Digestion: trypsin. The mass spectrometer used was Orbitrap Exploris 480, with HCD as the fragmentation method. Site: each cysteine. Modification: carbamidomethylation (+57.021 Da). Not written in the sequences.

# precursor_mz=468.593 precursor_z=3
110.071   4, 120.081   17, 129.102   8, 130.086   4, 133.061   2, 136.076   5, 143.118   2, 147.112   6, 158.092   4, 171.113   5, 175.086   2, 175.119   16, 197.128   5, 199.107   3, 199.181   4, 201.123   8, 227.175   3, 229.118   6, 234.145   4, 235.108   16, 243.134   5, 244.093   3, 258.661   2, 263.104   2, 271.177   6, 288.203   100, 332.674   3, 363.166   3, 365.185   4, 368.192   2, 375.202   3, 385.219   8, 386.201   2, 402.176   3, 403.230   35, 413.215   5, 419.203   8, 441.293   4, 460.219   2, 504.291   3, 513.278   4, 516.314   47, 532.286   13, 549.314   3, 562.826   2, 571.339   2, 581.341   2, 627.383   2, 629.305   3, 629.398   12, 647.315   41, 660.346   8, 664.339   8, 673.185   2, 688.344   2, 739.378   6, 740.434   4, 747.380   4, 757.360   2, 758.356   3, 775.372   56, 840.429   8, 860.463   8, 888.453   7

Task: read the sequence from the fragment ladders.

In neutral form, the 3+ precursor at m/z 468.593 has a mass of 1402.757 Da.

y series | from C-terminus | start H2O + H+ (19.018):
y1 175.119: +156.101 = R
y2 288.203: +113.084 = L/I
y3 403.230: +115.027 = D
y4 516.314: +113.084 = L/I
y5 629.398: +113.084 = L/I
From the final y ion to the whole peptide (MH+): 774.37 = a gap (residues unknown)

b series, reading in from the N-terminus, initial value a proton (1.007):
b2 263.104: +262.097 = maybe D + F, or M + M; order not shown
b3 419.203: +156.099 = R
b4 532.286: +113.083 = L/I
b5 647.315: +115.029 = D
b6 775.372: +128.057 = Q
b7 888.453: +113.081 = L/I

That gives [gap 262.097]RLDQLLDLR; these steps do not settle the rest. Leu and Ile weigh the same, so both are written L.

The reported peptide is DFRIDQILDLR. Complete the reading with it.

262.097 = DF (calculated 262.095)
The whole peptide comes to 1402.757 Da, against 1402.757 measured.

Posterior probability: 0.99
Identified fragments: immonium F (120.081); y1-NH3 (158.092); y1 (175.119); int IL-CO (199.181); int ID-CO (201.123); int IL (227.175); int ID (229.118); a2 (235.108); int DQ (244.093); y4^2 (258.661); b2 (263.104); y2-NH3 (271.177); y2 (288.203); y3-H2O (385.219); y3-NH3 (386.201); b3-NH3 (402.176); y3 (403.230); b3 (419.203); a4 (504.291); int RIDQ (513.278); y4 (516.314); b4 (532.286); y9-NH3^2 (562.826); y9^2 (571.339); b5-H2O (629.305); y5 (629.398); b5 (647.315); y6-NH3 (740.434); a6 (747.380); b6-H2O (757.360); b6 (775.372); a7 (860.463); b7 (888.453)